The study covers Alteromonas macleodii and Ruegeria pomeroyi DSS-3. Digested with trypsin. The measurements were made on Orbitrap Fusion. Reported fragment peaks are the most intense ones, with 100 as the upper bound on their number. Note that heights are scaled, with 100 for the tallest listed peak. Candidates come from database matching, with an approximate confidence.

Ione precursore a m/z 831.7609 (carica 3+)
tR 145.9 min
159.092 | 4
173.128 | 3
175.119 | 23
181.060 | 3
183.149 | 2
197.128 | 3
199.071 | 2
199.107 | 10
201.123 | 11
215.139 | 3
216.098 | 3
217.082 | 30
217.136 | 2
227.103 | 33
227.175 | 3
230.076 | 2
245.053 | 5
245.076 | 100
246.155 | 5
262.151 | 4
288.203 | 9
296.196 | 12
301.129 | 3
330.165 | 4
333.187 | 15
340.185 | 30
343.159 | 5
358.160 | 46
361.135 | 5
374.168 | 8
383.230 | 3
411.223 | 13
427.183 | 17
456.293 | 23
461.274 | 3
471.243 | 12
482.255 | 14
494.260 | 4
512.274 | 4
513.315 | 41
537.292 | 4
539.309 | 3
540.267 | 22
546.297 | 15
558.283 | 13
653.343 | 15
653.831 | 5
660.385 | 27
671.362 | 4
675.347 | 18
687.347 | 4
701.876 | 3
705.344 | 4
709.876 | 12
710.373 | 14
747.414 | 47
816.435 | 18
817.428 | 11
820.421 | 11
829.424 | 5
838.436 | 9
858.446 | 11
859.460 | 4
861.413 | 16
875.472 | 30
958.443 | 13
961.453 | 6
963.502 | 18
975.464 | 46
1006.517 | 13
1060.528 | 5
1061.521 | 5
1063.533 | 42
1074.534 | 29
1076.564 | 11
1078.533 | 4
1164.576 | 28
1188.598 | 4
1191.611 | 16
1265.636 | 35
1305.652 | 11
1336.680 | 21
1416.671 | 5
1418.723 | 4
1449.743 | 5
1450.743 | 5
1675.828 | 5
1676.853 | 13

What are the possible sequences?
1. DEILSLFPELATTGMQSFGPLAR 0.99

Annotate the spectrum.
245.076 (b2), 747.414 (y7), 358.160 (b3), 1063.533 (y10), 513.315 (y5), 1265.636 (y12), 227.103 (int. PE), 875.472 (y8), 217.082 (a2), 340.185 (int. PEL), 1164.576 (y11), 660.385 (y6), 175.119 (y1), 456.293 (y4), 540.267 (b5-18), 1336.680 (y13), 653.343 (b6-18), 411.223 (int. PELA), 558.283 (b5), 1006.517 (y9), 471.243 (b4), 858.446 (y8-17), 201.123 (int. LS), 199.107 (int. PE-28), 838.436 (y16^2+), 374.168 (int. FPE), 1675.828 (y16), 246.155 (y2), 829.424 (y16-18^2+), 1450.743 (y14 iso1), 1449.743 (y14), 330.165 (a3), 671.362 (b6), 512.274 (int. PELAT), 227.175 (int. IL), 216.098 (int. QS), 461.274 (int. LSLF), 173.128 (int. LS-28)

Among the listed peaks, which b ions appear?
b2, b3, b4, b5 and b6.